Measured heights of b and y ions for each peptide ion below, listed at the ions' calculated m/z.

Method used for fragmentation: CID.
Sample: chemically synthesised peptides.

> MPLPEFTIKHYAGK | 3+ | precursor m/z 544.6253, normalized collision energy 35
204.134 2 y2
229.101 15 b2
275.171 2 y3
288.150 11 y5++
342.185 79 b3
352.198 9 y6++
438.235 16 y4
439.237 14 b4
459.264 5 y8++
529.291 55 b9++
532.798 74 y9++
568.280 4 b5
575.294 26 y5
597.319 6 y10++
597.821 4 b10++
645.846 391 y11++
679.352 4 b11++
702.388 219 y12++
703.389 35 y6
714.871 5 b12++
715.348 28 b6
743.382 36 b13++
750.914 999 y13++
816.396 10 b7
816.473 10 y7
917.520 2 y8
929.480 5 b8
1057.575 4 b9
1064.589 4 y9
1290.684 3 y11

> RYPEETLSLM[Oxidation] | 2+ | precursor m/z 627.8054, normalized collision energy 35
279.137 322 y2
320.172 160 b2
366.169 450 y3
388.682 8 b6++
417.224 20 b3
445.224 16 b7++
479.253 280 y4
488.740 75 b8++
545.282 192 b9++
546.267 71 b4
580.301 178 y5
675.310 216 b5
709.344 51 y6
776.357 190 b6
838.386 16 y7
889.441 961 b7
935.439 198 y8
976.473 496 b8
1089.557 999 b9
1098.502 3 y9

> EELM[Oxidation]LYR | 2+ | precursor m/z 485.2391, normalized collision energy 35
175.119 404 y1
259.092 63 b2
299.655 17 y4++
338.182 852 y2
356.197 459 y5++
372.177 21 b3
420.718 6 y6++
451.266 999 y3
519.212 16 b4
598.302 337 y4
632.296 25 b5
711.386 187 y5
795.359 23 b6
840.428 3 y6

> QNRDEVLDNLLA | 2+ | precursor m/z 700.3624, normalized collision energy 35
203.139 12 y2
243.109 3 b2
316.223 10 y3
371.678 1 b6++
399.210 11 b3
428.220 10 b7++
430.266 16 y4
485.733 15 b8++
514.237 16 b4
542.755 179 b9++
545.293 33 y5
579.312 1 y10++
599.297 908 b10++
636.333 1 y11++
643.279 22 b5
655.839 999 b11++
658.377 55 y6
742.348 103 b6
757.445 15 y7
855.432 104 b7
886.488 7 y8
970.459 70 b8
1001.515 4 y9
1084.502 49 b9
1157.616 5 y10
1197.586 111 b10

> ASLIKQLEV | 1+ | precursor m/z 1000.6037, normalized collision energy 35
385.245 123 b4
488.271 19 y4
513.340 88 b5
616.366 258 y5
641.398 432 b6
729.451 81 y6
754.482 679 b7
842.535 50 y7
883.525 999 b8
929.567 8 y8